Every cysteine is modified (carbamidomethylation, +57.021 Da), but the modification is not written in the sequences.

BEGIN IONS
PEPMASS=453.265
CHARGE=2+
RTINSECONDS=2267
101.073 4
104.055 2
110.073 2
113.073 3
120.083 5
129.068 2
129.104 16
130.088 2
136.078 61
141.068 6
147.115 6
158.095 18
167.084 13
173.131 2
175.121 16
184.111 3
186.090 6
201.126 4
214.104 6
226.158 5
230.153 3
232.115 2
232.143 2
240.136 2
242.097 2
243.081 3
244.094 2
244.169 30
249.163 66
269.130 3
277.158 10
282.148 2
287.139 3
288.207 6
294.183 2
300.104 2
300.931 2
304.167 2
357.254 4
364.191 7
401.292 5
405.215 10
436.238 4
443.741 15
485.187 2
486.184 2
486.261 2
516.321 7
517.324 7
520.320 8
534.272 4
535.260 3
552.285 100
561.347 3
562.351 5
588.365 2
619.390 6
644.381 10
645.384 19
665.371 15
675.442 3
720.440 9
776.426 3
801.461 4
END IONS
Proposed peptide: NATVYLPK, 0.99
Modified residues: none | Intensity explained: 32% | Cleavages seen: 6 of 7 | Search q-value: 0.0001 | Measured neutral mass: 904.515 Da | Order not fixed by the main ion series: N1-A2
Assigned peaks: y1-H2O at 129.104; y1-NH3 at 130.088; immonium Y at 136.078; y1 at 147.115; a2 at 158.095; b2 at 186.090; y2-H2O at 226.158; y2 at 244.169; b3-H2O at 269.130; b3 at 287.139; y3 at 357.254; int(TVY) at 364.191; y4 at 520.320; y5 at 619.390; y6 at 720.440

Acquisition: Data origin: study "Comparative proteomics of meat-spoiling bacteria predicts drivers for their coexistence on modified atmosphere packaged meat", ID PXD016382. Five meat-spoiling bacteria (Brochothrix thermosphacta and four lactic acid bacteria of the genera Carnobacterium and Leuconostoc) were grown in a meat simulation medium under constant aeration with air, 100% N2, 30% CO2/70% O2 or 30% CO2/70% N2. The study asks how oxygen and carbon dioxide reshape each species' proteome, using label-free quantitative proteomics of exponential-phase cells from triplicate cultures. For digestion, trypsin was used. Spectra were recorded on Q Exactive HF-X using HCD fragmentation.